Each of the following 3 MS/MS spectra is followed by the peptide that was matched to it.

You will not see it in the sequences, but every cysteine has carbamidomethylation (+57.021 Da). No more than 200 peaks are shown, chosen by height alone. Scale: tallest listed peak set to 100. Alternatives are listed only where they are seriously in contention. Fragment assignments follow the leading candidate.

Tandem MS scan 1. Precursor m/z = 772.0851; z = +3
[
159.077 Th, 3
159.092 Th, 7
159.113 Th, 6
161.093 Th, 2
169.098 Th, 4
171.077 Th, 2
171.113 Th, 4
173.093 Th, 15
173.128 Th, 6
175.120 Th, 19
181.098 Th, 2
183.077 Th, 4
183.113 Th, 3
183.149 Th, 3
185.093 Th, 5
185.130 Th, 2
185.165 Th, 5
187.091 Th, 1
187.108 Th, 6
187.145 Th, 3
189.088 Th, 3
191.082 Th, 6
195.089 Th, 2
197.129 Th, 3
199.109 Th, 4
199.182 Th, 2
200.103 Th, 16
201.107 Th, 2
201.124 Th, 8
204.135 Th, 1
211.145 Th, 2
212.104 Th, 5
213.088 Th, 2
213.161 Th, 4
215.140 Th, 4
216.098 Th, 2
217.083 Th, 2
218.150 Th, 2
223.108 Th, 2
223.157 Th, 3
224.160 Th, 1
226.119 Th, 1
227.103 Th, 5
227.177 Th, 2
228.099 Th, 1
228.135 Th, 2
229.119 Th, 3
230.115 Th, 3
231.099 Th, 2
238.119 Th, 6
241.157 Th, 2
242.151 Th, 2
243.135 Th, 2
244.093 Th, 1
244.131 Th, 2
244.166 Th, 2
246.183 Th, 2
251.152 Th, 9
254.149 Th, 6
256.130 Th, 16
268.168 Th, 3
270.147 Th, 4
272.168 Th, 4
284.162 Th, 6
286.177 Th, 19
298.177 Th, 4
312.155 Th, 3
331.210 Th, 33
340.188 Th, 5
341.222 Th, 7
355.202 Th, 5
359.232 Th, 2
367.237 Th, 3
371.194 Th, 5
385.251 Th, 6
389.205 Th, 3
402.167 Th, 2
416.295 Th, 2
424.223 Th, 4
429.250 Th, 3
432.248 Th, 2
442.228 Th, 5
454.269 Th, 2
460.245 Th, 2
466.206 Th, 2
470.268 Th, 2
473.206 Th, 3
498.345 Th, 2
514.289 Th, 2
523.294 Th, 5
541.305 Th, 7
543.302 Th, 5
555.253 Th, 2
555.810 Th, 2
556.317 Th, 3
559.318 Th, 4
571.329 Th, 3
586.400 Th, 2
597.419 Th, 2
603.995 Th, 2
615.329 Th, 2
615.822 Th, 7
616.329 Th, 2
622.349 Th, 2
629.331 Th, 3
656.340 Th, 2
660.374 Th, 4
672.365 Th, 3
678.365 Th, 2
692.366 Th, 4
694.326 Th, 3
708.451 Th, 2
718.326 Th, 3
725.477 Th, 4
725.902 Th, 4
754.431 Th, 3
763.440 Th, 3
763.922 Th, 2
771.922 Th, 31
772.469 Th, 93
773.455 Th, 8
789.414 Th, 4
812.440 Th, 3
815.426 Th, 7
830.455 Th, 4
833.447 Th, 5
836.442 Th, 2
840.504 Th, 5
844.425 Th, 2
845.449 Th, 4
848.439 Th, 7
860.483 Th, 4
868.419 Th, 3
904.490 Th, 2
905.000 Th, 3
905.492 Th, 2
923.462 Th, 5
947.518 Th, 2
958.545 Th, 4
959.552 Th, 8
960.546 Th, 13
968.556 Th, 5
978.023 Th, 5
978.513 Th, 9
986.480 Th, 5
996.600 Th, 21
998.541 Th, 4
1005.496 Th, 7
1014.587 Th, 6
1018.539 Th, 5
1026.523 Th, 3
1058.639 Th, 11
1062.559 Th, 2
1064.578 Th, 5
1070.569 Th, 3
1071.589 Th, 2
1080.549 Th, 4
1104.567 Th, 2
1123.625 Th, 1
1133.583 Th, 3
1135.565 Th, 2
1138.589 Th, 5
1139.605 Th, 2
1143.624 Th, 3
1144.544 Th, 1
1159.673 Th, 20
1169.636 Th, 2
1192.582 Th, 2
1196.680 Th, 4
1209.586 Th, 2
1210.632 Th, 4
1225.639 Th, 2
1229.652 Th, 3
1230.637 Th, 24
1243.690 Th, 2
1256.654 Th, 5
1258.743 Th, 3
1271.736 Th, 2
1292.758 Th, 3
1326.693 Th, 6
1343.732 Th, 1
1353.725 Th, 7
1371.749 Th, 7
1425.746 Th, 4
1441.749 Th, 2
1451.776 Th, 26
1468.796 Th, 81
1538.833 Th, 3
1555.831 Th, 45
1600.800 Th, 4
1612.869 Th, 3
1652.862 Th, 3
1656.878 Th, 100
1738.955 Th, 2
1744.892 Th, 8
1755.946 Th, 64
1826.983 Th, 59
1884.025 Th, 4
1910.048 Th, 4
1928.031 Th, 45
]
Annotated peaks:
m/z 1656.878: y15
m/z 1468.796: y13
m/z 1755.946: y16
m/z 1826.983: y17
m/z 1928.031: y18
m/z 1555.831: y14
m/z 331.210: y3
m/z 1451.776: y13-NH3
m/z 996.600: y9
m/z 286.177: int(LTA)
m/z 175.120: y1
m/z 256.130: b3-H2O
m/z 173.093: int(TA)
m/z 201.124: int(SL)
m/z 1353.725: y12-H2O
m/z 541.305: b6-H2O
m/z 1371.749: y12
m/z 159.113: a2
m/z 173.128: int(SL-CO)
m/z 187.108: b2
m/z 1064.578: y20++
m/z 185.093: int(SP)
m/z 215.140: int(LT)
m/z 171.113: int(AV)
m/z 725.902: y13-H2O++
m/z 169.098: b2-H2O
m/z 268.168: int(LTA-H2O)
m/z 187.145: int(LT-CO)
m/z 197.129: int(LT-H2O)
m/z 473.206: int(PPYD)
m/z 629.331: y11-NH3++
m/z 183.113: int(SL-H2O)
m/z 556.317: y10++
m/z 189.088: int(TS)
m/z 389.205: int(SSLT)
m/z 1070.569: b21++
m/z 213.088: int(PD)
m/z 161.093: int(TS-CO)
m/z 470.268: b5-H2O
m/z 171.077: int(TS-H2O)
What it could be:
1. VSSLTAVTSPPYDVVVRPDGVR - 99%

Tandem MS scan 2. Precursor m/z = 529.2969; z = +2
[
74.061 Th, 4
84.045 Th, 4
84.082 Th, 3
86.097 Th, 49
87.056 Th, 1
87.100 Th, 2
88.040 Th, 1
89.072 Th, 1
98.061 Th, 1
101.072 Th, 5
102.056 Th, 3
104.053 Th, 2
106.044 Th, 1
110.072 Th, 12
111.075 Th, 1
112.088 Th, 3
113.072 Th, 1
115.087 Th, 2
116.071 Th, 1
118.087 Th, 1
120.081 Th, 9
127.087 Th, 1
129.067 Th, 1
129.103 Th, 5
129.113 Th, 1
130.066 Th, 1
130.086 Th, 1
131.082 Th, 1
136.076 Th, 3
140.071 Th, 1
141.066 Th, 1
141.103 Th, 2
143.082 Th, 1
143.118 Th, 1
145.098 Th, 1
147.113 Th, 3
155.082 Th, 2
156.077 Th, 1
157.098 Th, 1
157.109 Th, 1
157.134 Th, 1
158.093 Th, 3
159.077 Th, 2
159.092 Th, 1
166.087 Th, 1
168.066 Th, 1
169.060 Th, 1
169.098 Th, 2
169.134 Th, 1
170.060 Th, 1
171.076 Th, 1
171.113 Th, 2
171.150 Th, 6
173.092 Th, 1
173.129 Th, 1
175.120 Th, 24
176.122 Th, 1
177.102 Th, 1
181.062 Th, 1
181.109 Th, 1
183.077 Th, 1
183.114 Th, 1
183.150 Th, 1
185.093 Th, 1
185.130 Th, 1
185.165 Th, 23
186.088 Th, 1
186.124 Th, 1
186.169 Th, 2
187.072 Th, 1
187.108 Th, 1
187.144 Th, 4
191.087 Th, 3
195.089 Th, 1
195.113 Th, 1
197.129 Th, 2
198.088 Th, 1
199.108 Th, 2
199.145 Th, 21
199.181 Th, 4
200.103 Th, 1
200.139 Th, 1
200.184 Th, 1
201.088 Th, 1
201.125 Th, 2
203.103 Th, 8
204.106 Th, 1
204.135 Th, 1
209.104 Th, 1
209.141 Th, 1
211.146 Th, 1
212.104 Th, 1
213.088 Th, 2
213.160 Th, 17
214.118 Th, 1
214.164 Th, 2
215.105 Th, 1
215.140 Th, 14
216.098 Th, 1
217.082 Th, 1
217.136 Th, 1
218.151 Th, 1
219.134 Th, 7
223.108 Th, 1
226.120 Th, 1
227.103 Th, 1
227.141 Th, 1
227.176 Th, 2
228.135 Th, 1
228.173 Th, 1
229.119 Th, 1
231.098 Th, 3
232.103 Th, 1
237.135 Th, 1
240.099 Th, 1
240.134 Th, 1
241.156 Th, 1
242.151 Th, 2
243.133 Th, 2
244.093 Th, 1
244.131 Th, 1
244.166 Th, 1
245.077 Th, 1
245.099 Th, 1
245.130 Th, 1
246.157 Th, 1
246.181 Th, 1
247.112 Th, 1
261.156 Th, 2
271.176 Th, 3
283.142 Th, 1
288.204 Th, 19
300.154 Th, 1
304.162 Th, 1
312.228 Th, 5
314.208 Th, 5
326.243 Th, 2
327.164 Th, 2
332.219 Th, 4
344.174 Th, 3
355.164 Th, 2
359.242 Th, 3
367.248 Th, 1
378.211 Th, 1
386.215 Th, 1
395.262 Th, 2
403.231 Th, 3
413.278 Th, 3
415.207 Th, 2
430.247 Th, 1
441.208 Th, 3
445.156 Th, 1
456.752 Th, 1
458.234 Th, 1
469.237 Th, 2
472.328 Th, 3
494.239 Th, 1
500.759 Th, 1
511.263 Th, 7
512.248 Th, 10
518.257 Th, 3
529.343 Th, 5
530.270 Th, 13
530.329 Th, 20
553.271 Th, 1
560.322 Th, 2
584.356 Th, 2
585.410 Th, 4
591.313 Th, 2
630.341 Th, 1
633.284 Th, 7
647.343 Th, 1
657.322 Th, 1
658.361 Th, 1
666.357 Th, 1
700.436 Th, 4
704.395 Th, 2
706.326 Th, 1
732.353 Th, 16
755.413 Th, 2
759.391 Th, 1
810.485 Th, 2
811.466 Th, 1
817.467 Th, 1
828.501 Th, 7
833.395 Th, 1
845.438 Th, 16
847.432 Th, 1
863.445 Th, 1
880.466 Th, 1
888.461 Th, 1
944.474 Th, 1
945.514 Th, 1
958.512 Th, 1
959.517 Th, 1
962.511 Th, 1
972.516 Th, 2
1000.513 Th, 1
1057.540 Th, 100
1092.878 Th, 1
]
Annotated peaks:
m/z 86.097: L/I immonium
m/z 175.120: y1
m/z 185.165: a2
m/z 288.204: y2
m/z 213.160: b2
m/z 845.438: y7
m/z 732.353: y6
m/z 633.284: y5
m/z 403.231: y3
m/z 271.176: y2-NH3
m/z 158.093: y1-NH3
m/z 112.088: R-NH3 immonium
m/z 518.257: y4
m/z 87.100: L/I immonium 13C
m/z 186.169: a2 13C
m/z 326.243: b3
m/z 214.164: b2 13C
m/z 157.109: y1-H2O
m/z 176.122: y1 13C
m/z 445.156: int(VDDD)
m/z 129.113: R immonium
m/z 88.040: D immonium
What it could be:
1. VLIVDDDIR - 99%

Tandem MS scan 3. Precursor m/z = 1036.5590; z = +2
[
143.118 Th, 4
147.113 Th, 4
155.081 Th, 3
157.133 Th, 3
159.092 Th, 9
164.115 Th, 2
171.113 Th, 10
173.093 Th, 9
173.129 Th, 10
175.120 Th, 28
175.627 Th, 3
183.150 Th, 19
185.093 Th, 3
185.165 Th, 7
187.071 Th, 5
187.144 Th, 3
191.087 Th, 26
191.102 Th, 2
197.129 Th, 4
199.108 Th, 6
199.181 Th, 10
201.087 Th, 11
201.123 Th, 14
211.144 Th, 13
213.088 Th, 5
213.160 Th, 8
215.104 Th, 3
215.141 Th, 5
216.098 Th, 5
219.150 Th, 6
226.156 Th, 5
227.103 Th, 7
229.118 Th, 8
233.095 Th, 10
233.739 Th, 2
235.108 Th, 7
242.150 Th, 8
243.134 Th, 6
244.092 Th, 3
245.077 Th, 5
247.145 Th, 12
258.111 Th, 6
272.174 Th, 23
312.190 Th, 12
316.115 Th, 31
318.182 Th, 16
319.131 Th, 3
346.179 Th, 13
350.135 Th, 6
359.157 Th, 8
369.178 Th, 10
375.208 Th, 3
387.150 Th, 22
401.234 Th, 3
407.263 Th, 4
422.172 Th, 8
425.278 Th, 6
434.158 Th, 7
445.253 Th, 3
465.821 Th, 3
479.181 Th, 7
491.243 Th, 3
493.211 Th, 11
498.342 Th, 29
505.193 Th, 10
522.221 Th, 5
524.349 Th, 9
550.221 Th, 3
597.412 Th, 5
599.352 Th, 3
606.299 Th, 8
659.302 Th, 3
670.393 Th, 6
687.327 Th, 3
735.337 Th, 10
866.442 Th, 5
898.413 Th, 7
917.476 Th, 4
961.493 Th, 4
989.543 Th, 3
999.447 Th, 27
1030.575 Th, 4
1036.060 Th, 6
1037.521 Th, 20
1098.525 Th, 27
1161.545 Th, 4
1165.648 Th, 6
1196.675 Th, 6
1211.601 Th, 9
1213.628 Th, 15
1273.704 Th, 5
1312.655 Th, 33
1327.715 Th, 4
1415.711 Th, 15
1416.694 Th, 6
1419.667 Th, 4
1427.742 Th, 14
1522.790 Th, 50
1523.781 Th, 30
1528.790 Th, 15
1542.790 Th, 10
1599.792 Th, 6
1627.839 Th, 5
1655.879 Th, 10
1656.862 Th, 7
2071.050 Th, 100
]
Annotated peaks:
m/z 498.342: y4
m/z 175.120: y1
m/z 318.182: b3
m/z 1427.742: y12
m/z 247.145: b2
m/z 1655.879: y14
m/z 1542.790: y13
m/z 1196.675: y10
m/z 219.150: a2
m/z 597.412: y5
What it could be:
1. FVAVLDCAEDELLVPLLR - 90%

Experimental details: Sampled organism(s): Streptomyces rimosus subsp. rimosus. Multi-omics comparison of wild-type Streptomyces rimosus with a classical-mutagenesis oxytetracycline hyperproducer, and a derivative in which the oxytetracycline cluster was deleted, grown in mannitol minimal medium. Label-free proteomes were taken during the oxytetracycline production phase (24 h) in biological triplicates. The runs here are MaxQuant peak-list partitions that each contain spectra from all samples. enzyme=trypsin. Instrument: Q Exactive HF. Note that fragments of known charge are reported as if singly charged.